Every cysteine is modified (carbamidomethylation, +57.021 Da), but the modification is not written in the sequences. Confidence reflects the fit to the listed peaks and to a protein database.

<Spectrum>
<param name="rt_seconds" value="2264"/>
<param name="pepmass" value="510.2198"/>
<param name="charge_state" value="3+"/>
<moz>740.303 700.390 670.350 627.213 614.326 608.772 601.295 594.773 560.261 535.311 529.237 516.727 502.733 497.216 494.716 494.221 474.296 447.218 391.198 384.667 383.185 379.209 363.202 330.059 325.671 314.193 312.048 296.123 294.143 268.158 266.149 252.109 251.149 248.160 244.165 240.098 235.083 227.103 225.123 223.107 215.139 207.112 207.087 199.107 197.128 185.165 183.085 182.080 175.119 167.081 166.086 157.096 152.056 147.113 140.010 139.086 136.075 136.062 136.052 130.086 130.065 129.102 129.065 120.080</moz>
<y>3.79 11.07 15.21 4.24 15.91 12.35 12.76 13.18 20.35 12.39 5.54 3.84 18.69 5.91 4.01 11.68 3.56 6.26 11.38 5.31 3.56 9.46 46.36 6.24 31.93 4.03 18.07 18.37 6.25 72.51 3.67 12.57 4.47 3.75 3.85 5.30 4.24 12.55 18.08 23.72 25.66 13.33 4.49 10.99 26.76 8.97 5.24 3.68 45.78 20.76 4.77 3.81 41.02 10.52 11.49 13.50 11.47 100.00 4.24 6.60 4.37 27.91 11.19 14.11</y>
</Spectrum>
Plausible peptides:
1. ELS[+79.9663]PEQDDGFRR (0.99)
Modified residues: phosphorylation on S3 | Elemental formula: C60H94N19O26P | Calculated monoisotopic mass: 1527.6355 Da | Mass error: +1.4 ppm | Intensity explained: 31% | Bonds covered: 6 of 11 | From protein: HEAT repeat-containing protein 6 (Heatr6, Q6P1G0) | Protein positions: 21-32 | Measured neutral mass: 1527.638 Da
Identified fragments:
  120.080 F immonium
  175.119 y1
  215.139 a2
  225.123 b2-H2O
  268.158 y4^2
  314.193 y2-NH3
  325.671 y5^2
  383.185 y6^2
  447.218 y7^2
  502.733 y8-H2O^2
  535.311 y4
  560.261 y9^2
  594.773 y10-H3PO4^2

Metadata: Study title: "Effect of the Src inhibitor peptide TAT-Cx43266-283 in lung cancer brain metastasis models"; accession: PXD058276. Source organism: Mus musculus. Sample details: extract: phosphopeptides (titanium dioxide enrichment). The proteins were cleaved with trypsin. The mass spectrometer used for acquisition was Q Exactive.